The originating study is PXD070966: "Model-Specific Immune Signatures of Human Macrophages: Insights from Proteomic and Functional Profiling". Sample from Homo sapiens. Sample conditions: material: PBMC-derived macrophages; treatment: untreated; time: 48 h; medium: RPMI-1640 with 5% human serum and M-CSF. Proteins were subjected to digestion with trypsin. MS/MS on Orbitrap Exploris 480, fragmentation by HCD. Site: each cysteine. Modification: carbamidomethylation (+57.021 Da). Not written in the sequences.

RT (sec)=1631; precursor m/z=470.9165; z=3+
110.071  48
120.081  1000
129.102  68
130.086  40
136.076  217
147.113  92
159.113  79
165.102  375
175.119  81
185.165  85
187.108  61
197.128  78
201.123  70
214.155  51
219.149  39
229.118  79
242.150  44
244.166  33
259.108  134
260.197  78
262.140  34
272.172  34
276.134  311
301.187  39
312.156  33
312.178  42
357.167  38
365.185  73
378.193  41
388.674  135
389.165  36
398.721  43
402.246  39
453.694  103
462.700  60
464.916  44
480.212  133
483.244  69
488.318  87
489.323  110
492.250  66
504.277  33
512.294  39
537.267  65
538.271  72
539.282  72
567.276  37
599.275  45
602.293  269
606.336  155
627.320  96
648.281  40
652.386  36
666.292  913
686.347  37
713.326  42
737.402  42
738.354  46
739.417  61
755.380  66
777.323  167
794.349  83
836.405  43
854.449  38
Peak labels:
mz,ion
627.32,y5
175.12,y1
539.28,b5-18
483.24,y8-18^2+
492.25,y8^2+
755.38,y6
214.16,a2
110.07,immonium H
738.35,y6-17
242.15,b2
464.92,parent-18^3+
312.18,y2
378.19,y6^2+
301.19,a3
512.29,y4
854.45,y7
312.16,b3-17
Call: QLSVEVQDSIHR
Confidence: highly likely
Not ruled out: none in contention
Modifications: none; Elemental formula: C59H99N19O21; Monoisotopic mass: 1409.7263 Da; Share of listed intensity explained: 13%; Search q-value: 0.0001; From protein: Ras and Rab interactor 3 (RIN3, Q8TB24); Residues: 848-859; Taxon: Homo sapiens; Residues whose order the peaks leave open: Q1-L2, S3-V4, S9-I10